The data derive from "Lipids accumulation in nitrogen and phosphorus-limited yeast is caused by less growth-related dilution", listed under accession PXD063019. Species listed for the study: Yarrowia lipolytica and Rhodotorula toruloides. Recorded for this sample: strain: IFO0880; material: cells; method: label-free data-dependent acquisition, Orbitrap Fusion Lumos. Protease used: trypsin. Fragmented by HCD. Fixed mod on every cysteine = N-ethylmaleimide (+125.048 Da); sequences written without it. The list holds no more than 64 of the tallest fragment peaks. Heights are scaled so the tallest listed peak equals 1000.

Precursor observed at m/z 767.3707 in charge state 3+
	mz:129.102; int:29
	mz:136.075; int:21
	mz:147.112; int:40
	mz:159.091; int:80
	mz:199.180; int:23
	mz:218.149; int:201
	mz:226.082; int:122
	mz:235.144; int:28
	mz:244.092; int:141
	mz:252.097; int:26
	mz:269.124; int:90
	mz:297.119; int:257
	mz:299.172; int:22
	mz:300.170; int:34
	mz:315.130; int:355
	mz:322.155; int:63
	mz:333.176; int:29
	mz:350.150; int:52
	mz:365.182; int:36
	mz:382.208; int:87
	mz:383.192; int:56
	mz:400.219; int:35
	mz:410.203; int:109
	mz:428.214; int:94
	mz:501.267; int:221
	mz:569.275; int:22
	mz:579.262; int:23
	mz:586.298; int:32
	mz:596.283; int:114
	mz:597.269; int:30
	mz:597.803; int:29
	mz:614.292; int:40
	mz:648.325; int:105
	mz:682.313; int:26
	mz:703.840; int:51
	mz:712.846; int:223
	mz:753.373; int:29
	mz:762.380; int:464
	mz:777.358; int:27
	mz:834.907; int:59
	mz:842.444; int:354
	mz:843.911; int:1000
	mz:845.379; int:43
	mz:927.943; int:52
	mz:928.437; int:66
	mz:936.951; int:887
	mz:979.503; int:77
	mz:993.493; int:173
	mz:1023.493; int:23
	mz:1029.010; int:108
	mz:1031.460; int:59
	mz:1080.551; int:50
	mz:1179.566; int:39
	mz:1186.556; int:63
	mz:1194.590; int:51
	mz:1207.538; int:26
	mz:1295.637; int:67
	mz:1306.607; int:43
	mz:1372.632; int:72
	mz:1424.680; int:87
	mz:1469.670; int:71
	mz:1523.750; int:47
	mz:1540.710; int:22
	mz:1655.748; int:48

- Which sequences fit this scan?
  ENALWYVETNTHPMLPADAK
Estimated probability: 0.99
Competing matches: none found

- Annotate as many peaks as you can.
    129.102 y1-H2O
  136.075 imm. Y
  147.112 y1
  159.091 imm. W
  218.149 y2
  226.082 b2-H2O
  244.092 b2
  297.119 b3-H2O
  299.172 NAL internal
  300.170 LW internal
  315.130 b3
  322.155 WY-CO internal
  333.176 y3
  350.150 WY internal
  400.219 a4
  410.203 b4-H2O
  428.214 b4
  501.267 y5
  586.298 a5
  596.283 b5-H2O
  597.269 b5-NH3
  597.803 y11²⁺
  614.292 b5
  648.325 y12²⁺
  703.840 y13-H2O²⁺
  712.846 y13²⁺
  753.373 y14-H2O²⁺
  762.380 y14²⁺
  777.358 b6
  834.907 y15-H2O²⁺
  842.444 y8
  843.911 y15²⁺
  927.943 y16-H2O²⁺
  928.437 y16-NH3²⁺
  936.951 y16²⁺
  979.503 y9
  993.493 y17²⁺
  1029.010 y18²⁺
  1080.551 y10
  1194.590 y11
  1295.637 y12
  1424.680 y13
  1523.750 y14

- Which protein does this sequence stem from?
  dolichyl-phosphate-mannose--protein mannosyltransferase (FGENESH: predicted gene_1.351, A0A0K3C7N4, Rhodotorula toruloides), residues 589 to 608 (other genes whose proteins hold it: 2).

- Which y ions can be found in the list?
  y1, y2, y3, y5, y8, y9, y10, y11, y12, y13, y14, y15, y16, y17 and y18.

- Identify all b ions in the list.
  b2, b3, b4, b5 and b6.

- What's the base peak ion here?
  Peak m/z 843.911 -> y15²⁺: the last 15 residues (YVETNTHPMLPADAK), charge 2+.